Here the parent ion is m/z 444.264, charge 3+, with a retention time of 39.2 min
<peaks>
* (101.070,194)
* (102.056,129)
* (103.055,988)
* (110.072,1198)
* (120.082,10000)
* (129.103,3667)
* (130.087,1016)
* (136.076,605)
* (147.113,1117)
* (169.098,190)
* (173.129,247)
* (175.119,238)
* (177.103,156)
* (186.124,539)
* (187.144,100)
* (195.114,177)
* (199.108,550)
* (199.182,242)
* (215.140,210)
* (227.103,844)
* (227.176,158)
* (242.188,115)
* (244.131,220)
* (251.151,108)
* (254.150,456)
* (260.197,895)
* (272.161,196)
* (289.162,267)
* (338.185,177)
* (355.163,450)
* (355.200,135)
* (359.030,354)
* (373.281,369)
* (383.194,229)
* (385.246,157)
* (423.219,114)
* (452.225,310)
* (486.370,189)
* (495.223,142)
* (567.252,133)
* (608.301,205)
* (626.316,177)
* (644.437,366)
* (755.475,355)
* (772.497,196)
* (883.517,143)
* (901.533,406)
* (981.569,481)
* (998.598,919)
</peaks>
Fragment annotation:
m/z 147.113: y1 +K
m/z 260.197: y2 +L
m/z 373.281: y3 +L
m/z 187.144: y3^2+
m/z 486.370: y4 +L
m/z 644.437: y6 +GT
m/z 772.497: y7 +Q
m/z 901.533: y8 +E
m/z 998.598: y9 +P
m/z 423.219: b8^2+
m/z 129.103: y1-H2O
m/z 130.087: y1-NH3
m/z 242.188: y2-H2O
m/z 755.475: y7-NH3
m/z 883.517: y8-H2O
m/z 981.569: y9-NH3
m/z 177.103: a2
m/z 186.124: int GK
m/z 199.108: int PE-CO
m/z 199.182: int LL-CO
m/z 215.140: int TL
m/z 227.103: int PE
m/z 227.176: int LL
m/z 254.150: int GTL-H2O
m/z 272.161: int GTL
m/z 355.163: int PEQ
m/z 355.200: int KPE
m/z 385.246: int GTLL
m/z 626.316: int PEQGTL
m/z 101.070: immonium Q
m/z 102.056: immonium E
m/z 120.082: immonium F
Proposed peptide: FGKPEQGTLLLK
ID confidence: 99%
Mods: none
Formula: C62H103N15O17
Source protein: Chemotaxis protein CheA (cheA, A0A0B7GWL2)
Protein positions: 523-534
Observed mass: 1329.770 Da

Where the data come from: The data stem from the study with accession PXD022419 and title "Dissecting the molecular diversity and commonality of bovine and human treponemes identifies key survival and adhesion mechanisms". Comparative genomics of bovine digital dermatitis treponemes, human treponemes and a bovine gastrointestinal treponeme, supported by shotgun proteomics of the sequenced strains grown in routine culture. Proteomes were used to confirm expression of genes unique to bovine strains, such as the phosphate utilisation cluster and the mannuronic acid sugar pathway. Sample details: material: cell pellet. The protease here was trypsin. For these measurements the instrument was Q Exactive.